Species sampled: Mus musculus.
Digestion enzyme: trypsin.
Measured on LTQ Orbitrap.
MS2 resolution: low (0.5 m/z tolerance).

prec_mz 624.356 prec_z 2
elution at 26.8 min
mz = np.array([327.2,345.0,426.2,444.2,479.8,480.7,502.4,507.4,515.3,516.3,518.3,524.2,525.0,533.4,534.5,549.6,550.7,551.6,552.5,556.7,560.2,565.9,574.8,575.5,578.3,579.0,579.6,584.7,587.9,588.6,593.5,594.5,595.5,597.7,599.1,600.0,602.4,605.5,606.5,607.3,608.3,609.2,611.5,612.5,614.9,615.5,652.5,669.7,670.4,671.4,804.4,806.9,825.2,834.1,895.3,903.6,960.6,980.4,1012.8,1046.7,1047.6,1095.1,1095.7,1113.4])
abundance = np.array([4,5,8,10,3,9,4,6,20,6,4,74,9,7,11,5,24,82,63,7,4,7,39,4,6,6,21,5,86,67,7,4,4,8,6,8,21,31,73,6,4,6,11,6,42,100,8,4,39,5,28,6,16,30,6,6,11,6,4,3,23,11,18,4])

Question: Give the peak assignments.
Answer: 502.4 y4, 670.4 y6 +PA, 804.4 y7 +K(+6.02), 903.6 y8 +V, 960.6 y9 +G, 480.7 y9++, 1047.6 y10 +S, 524.2 y10++, 574.8 y11++ +T, 345.0 b4, 444.2 b5 +V, 578.3 b6 +K(+6.02), 980.4 b10, 1095.7 b11 +D, 515.3 y10-H2O++, 327.2 b4-H2O, 426.2 b5-H2O, 615.5 p-H2O++, 671.4 y6 iso1

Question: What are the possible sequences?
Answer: VTSGVK(+6.02)PASFDK(+6.02)
Match confidence: confident

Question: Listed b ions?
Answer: b4, b5, b6, b10 and b11.

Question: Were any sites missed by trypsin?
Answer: None were missed.

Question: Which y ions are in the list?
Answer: y4, y6, y7, y8, y9, y10 and y11.

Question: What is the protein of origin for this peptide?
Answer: Serine/threonine-protein kinase WNK1 (Wnk1, P83741), residues 435 to 446.